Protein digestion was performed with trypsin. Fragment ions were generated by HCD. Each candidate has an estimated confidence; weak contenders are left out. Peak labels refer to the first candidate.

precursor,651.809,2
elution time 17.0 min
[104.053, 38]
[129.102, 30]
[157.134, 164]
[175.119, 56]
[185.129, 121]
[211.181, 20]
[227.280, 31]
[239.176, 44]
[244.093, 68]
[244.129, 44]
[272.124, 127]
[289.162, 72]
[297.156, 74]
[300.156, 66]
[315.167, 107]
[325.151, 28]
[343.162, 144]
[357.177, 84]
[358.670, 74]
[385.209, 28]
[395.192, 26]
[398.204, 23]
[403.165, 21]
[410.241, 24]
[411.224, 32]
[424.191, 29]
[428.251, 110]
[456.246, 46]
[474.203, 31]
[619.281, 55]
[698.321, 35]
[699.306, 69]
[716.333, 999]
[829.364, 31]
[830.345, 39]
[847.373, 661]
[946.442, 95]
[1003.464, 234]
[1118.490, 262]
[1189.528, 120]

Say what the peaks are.
mz,ion
175.119,y1 +R
289.162,y2 +N
619.281,y5 +SNE
716.333,y6 +P
358.670,y6²⁺
847.373,y7 +M
424.191,y7²⁺
946.442,y8 +V
1003.464,y9 +G
1118.490,y10 +D
1189.528,y11 +A
185.129,b2 +IA
300.156,b3 +D
357.177,b4 +G
456.246,b5 +V
698.321,y6-H2O
699.306,y6-NH3
829.364,y7-H2O
830.345,y7-NH3
157.134,a2
428.251,a5
244.093,NE internal
272.124,DGV internal
343.162,ADGV internal
403.165,DGVM internal
104.053,immonium M

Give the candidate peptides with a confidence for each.
IADGVMPSNENR (high)

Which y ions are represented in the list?
y1, y2, y5, y6, y7, y8, y9, y10 and y11.

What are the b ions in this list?
b2, b3, b4 and b5.